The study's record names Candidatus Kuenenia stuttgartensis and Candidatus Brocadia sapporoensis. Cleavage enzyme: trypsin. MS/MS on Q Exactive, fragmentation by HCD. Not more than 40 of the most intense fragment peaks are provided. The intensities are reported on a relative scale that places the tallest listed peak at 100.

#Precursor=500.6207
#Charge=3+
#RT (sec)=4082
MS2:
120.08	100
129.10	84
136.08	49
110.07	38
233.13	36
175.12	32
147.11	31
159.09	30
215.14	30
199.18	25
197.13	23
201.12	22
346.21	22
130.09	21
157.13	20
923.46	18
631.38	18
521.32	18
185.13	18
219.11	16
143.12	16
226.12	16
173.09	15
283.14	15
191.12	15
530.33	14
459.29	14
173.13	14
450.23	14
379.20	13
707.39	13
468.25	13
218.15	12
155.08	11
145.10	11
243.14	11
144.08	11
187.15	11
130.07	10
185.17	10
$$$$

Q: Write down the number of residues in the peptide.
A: Peptide length = 16 residues.

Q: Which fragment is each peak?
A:
ion	m/z
y1-H2O+	129.10
y1-NH3+	130.09
y3++	145.10
y1+	147.11
y2-NH3+	201.12
a2+	215.14
y2+	218.15
b2+	243.14
y4+	346.21
y5+	459.29
b5-H2O+	468.25
y6+	530.33
y7+	631.38

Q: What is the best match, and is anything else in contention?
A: EIATALAAQTALGAAK (secure, 99%)

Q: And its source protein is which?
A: Pyrroline-5-carboxylate reductase (proC, Q1Q087, Kuenenia stuttgartiensis), residues 199 to 214.

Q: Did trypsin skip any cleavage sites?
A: No missed sites.

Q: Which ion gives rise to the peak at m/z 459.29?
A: The peak at m/z 459.29 belongs to y5+, i.e. the last 5 residues (LGAAK), charge 1+.

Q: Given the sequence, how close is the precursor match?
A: Error in ppm: +3.2 (calculated m/z 500.6191).